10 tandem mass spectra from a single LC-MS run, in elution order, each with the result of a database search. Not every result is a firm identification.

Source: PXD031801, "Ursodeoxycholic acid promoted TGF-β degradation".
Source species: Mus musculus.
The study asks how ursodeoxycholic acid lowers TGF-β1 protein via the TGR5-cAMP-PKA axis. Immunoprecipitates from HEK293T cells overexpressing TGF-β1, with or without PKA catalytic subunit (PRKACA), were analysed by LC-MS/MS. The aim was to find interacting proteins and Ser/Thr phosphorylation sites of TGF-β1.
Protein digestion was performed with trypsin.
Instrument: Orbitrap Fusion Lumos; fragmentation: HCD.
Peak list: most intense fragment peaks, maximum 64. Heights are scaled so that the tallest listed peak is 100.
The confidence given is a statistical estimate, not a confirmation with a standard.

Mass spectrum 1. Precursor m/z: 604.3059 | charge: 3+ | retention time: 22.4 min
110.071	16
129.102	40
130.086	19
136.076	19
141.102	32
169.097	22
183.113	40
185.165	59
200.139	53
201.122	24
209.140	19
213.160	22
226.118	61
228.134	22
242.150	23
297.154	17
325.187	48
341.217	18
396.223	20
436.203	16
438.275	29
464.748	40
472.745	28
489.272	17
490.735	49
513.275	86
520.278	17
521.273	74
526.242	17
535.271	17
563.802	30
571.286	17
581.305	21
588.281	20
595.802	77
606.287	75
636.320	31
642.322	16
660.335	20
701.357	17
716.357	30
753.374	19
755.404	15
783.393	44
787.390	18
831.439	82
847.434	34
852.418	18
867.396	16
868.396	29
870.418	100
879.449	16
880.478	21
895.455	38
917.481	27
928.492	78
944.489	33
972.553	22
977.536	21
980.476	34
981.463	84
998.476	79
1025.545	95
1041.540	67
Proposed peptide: QPSPQPSPRDLQSSER selected as M+2 - 35%
Observed mass: 1809.896 Da (M+2 peak)
Assigned peaks: 226.12 -> b2, 535.27 -> y9-H2O++, 588.28 -> y5-H2O, 606.29 -> y5, 636.32 -> y11++, 701.36 -> y6-H2O, 753.37 -> b14++, 783.39 -> y14-H2O++

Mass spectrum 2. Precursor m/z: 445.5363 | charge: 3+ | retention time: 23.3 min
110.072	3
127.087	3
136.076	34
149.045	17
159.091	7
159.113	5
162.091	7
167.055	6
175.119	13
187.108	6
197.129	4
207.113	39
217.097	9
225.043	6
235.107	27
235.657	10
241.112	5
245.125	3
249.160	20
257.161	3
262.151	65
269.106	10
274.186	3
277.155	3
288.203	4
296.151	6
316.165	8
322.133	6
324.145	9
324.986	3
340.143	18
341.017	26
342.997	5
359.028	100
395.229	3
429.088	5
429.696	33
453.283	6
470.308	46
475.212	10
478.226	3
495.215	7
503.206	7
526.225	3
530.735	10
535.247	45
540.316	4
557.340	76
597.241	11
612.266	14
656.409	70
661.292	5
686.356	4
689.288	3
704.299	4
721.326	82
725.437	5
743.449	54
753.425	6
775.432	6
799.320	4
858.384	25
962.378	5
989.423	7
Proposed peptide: no confident match
Observed mass: 1333.587 Da

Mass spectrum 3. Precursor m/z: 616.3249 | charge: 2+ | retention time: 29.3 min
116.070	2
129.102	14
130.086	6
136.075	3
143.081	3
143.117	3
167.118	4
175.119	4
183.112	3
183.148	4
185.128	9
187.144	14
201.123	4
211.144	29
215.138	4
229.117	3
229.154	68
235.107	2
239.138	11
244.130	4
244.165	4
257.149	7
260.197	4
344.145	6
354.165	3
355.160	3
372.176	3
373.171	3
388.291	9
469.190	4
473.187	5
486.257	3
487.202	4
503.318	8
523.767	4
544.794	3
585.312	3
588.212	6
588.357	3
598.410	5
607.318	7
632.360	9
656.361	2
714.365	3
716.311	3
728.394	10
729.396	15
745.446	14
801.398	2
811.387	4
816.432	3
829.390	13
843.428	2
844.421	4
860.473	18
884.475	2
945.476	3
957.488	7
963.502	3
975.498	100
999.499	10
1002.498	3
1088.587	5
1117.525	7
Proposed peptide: [+42.0106]-TIDDLEDKLK - 60%
Observed mass: 1230.635 Da
Assigned peaks: 116.07 -> a1, 129.10 -> y1-H2O, 130.09 -> y1-NH3, 201.12 -> internal ID-CO, 229.12 -> internal ID, 229.15 -> a2, 239.14 -> b2-H2O, 244.13 -> internal DK, 257.15 -> b2, 260.20 -> y2, 344.15 -> internal IDD, 354.17 -> b3-H2O, 355.16 -> internal EDK-H2O, 372.18 -> b3, 373.17 -> internal EDK, 388.29 -> y3, 469.19 -> b4-H2O, 473.19 -> internal DDLE, 486.26 -> internal LEDK, 487.20 -> b4, 503.32 -> y4, 544.79 -> y9++, 607.32 -> precursor-H2O++, 632.36 -> y5, 745.45 -> y6, 860.47 -> y7, 957.49 -> y8-H2O, 975.50 -> y8, 1088.59 -> y9

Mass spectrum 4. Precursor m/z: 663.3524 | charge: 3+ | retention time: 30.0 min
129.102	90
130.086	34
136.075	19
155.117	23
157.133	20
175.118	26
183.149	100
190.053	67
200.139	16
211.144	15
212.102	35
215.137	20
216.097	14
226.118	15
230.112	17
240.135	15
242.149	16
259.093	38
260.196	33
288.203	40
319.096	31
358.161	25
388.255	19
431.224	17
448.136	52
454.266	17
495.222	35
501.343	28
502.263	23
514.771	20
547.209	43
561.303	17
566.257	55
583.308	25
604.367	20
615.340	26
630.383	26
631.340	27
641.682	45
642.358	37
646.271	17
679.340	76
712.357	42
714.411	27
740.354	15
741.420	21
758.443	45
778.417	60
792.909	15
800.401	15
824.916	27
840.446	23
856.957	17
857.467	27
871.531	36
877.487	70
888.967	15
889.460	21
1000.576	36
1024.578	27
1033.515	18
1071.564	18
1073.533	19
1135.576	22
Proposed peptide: QSVEDILKDHWQKFGR selected as M+2 - 20%; alternatively EEQRAMDQKIILELDR selected as M+1 - 20%
The fragments do not clearly separate these candidates.
Observed mass: 1987.035 Da (M+2 peak)
Assigned peaks, taking the likeliest candidate: 175.12 -> y1, 216.10 -> b2, 514.77 -> b9++, 583.31 -> b10++, 714.41 -> y11++, 740.35 -> b12++, 1073.53 -> y8

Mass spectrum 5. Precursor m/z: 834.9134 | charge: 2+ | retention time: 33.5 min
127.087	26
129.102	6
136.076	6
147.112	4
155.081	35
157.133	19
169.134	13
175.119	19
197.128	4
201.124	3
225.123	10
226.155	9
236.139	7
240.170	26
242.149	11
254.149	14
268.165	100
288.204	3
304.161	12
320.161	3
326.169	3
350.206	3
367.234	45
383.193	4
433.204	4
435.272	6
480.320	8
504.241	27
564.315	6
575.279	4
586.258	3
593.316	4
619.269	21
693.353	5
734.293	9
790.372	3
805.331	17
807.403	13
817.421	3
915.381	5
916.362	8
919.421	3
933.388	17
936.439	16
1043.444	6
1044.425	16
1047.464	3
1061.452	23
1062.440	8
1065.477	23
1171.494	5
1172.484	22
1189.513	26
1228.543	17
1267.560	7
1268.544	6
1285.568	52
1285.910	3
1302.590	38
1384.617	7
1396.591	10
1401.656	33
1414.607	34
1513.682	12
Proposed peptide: [+26.0157]-IQVLQQQADDAEER - 85%
Intensity explained: 60%
Observed mass: 1667.812 Da
Assigned peaks: 175.12 -> y1, 240.17 -> a2, 242.15 -> internal LQ, 268.17 -> b2, 304.16 -> y2, 350.21 -> b3-NH3, 367.23 -> b3, 433.20 -> y3, 480.32 -> b4, 504.24 -> y4, 619.27 -> y5, 734.29 -> y6, 805.33 -> y7, 915.38 -> y8-H2O, 916.36 -> y8-NH3, 933.39 -> y8, 1043.44 -> y9-H2O, 1044.43 -> y9-NH3, 1061.45 -> y9, 1171.49 -> y10-H2O, 1172.48 -> y10-NH3, 1189.51 -> y10, 1285.57 -> y11-NH3, 1302.59 -> y11, 1401.66 -> y12

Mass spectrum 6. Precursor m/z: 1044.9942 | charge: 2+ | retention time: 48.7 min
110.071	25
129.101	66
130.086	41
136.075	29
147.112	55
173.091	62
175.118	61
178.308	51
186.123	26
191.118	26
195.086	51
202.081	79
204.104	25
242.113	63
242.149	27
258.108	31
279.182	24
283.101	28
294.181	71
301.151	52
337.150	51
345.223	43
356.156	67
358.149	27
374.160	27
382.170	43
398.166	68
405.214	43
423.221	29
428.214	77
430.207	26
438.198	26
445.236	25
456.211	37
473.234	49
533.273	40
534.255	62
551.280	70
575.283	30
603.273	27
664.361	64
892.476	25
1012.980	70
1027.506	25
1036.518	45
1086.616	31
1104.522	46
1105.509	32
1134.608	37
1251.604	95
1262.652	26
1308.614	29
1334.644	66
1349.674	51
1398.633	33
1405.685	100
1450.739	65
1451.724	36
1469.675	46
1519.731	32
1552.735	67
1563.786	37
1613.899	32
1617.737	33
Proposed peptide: ATSNVFAM[+15.9949]FD[-18.0106]QSQIQEFK - 50%; alternatively ATSNVFAM[+15.9949]FDQS[-18.0106]QIQEFK - 35%
The peaks do not settle the modification site.
Observed mass: 2087.974 Da
Assigned peaks, taking the likeliest candidate: 129.10 -> y1-H2O, 130.09 -> y1-NH3, 147.11 -> y1, 173.09 -> b2, 242.11 -> b3-H2O, 294.18 -> y2, 301.15 -> internal SNV, 356.16 -> b4-H2O, 374.16 -> b4, 405.21 -> y3-H2O, 423.22 -> y3, 445.24 -> a5, 456.21 -> b5-NH3, 473.23 -> b5, 533.27 -> y4-H2O, 534.26 -> y4-NH3, 551.28 -> y4, 603.27 -> b6-NH3, 664.36 -> y5, 1012.98 -> precursor-CH4SO++, 1104.52 -> y9, 1251.60 -> y10, 1398.63 -> y11, 1469.68 -> y12, 1552.74 -> y13-CH4SO

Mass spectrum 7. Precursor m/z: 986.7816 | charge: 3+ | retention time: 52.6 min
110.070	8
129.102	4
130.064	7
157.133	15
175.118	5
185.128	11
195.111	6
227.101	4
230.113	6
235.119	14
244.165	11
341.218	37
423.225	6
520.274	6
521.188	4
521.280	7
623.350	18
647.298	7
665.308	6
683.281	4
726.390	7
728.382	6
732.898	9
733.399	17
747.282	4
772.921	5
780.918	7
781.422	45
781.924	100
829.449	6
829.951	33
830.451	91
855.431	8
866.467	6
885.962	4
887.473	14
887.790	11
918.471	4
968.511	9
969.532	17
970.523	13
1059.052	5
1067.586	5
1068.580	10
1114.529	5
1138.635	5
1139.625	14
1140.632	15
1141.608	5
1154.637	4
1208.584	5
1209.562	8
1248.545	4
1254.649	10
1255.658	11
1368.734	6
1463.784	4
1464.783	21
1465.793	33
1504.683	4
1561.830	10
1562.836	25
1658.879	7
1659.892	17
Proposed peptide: ASESVDNYDINFM[+15.9949]N[+0.9840]WFQQKPGQPPK selected as M+1 - 25%; alternatively ASESVDN[+0.9840]YDINFM[+15.9949]NWFQQKPGQPPK selected as M+1 - 15%; alternatively ASESVDNYDIN[+0.9840]FM[+15.9949]NWFQQKPGQPPK selected as M+1 - 15%
Observed mass: 2957.323 Da (M+1 peak)
Assigned peaks, taking the likeliest candidate: 129.10 -> y1-H2O, 244.17 -> y2, 341.22 -> y3, 623.35 -> y6, 1154.64 -> y10

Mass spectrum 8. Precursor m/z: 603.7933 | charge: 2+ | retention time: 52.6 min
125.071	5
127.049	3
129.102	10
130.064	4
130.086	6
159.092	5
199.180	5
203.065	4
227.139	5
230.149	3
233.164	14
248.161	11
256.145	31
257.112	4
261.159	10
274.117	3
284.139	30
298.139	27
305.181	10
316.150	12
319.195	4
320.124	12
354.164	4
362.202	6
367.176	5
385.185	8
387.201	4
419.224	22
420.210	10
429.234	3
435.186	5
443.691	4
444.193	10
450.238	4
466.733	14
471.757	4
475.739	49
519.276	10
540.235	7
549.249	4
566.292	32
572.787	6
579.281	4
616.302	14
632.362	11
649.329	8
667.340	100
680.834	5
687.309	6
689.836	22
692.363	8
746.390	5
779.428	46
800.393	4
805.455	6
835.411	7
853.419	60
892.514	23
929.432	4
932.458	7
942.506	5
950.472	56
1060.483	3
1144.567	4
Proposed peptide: [+27.9949]-EVPWTFGGGTK - 85%
Intensity explained: 58%
Observed mass: 1205.572 Da
Assigned peaks: 129.10 -> y1-H2O, 130.09 -> y1-NH3, 159.09 -> imm. W, 230.15 -> y2-H2O, 248.16 -> y2, 256.15 -> internal PW-CO, 257.11 -> b2, 284.14 -> internal PW, 305.18 -> y3, 354.16 -> b3, 362.20 -> y4, 367.18 -> internal PWT-H2O, 385.19 -> internal PWT, 419.22 -> y5, 466.73 -> y9-H2O++, 475.74 -> y9++, 566.29 -> y6, 649.33 -> y7-H2O, 667.34 -> y7, 835.41 -> y8-H2O, 853.42 -> y8, 932.46 -> y9-H2O, 950.47 -> y9

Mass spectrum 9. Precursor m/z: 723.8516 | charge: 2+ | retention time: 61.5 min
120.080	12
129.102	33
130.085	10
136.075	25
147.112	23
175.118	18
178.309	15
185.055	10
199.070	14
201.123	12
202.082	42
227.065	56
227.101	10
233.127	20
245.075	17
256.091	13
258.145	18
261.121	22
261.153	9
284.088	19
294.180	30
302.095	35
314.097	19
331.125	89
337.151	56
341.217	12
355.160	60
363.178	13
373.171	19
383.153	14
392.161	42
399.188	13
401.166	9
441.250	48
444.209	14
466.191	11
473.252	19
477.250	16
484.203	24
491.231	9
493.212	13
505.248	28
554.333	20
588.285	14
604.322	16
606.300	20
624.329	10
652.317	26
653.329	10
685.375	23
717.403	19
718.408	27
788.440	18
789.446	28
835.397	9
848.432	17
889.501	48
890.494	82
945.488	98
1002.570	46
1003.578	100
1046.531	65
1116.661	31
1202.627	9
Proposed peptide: EDGVTPYMIFFK - 90%
Intensity explained: 44%
Observed mass: 1445.689 Da
Assigned peaks: 120.08 -> imm. F, 129.10 -> y1-H2O, 130.09 -> y1-NH3, 136.08 -> imm. Y, 147.11 -> y1, 227.07 -> b2-H2O, 245.08 -> b2, 258.15 -> internal GVT, 284.09 -> b3-H2O, 294.18 -> y2, 302.10 -> b3, 373.17 -> a4, 383.15 -> b4-H2O, 392.16 -> internal PYM, 401.17 -> b4, 441.25 -> y3, 473.25 -> y7++, 484.20 -> b5-H2O, 493.21 -> internal TPYM, 505.25 -> internal PYMI, 554.33 -> y4, 652.32 -> internal PYMIF, 685.38 -> y5, 848.43 -> y6, 945.49 -> y7, 1046.53 -> y8, 1202.63 -> y10

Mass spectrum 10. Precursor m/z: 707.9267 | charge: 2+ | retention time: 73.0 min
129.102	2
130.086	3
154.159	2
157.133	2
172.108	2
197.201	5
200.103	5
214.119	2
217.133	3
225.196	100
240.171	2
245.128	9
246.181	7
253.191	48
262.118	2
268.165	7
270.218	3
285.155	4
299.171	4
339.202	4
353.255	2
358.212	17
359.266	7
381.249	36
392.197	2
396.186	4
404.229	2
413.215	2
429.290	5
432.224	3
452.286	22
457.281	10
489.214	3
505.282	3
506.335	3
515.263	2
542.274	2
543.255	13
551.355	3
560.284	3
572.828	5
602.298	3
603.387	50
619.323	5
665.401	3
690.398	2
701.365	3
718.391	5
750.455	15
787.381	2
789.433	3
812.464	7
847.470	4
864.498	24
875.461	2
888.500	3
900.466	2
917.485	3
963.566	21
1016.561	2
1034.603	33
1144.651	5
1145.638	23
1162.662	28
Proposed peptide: [+26.0157]-ILQAVNFPFLVK - 85%
Intensity explained: 83%
Source protein: cAMP-dependent protein kinase catalytic subunit alpha (Prkaca, P05132)
Observed mass: 1413.839 Da
Assigned peaks: 129.10 -> y1-H2O, 130.09 -> y1-NH3, 172.11 -> internal QA-CO, 200.10 -> internal QA, 214.12 -> internal VN, 217.13 -> internal FP-CO, 225.20 -> a2, 245.13 -> internal FP, 246.18 -> y2, 253.19 -> b2, 262.12 -> internal NF, 285.16 -> internal AVN, 299.17 -> internal QAV, 353.26 -> a3, 358.21 -> internal PFL, 359.27 -> y3, 381.25 -> b3, 392.20 -> internal FPF, 413.22 -> internal QAVN, 432.22 -> internal AVNF, 452.29 -> b4, 457.28 -> internal PFLV, 505.28 -> internal FPFL, 506.34 -> y4, 551.36 -> b5, 603.39 -> y5, 665.40 -> b6, 750.46 -> y6, 812.46 -> b7, 847.47 -> y7-NH3, 864.50 -> y7, 963.57 -> y8, 1034.60 -> y9, 1145.64 -> y10-NH3, 1162.66 -> y10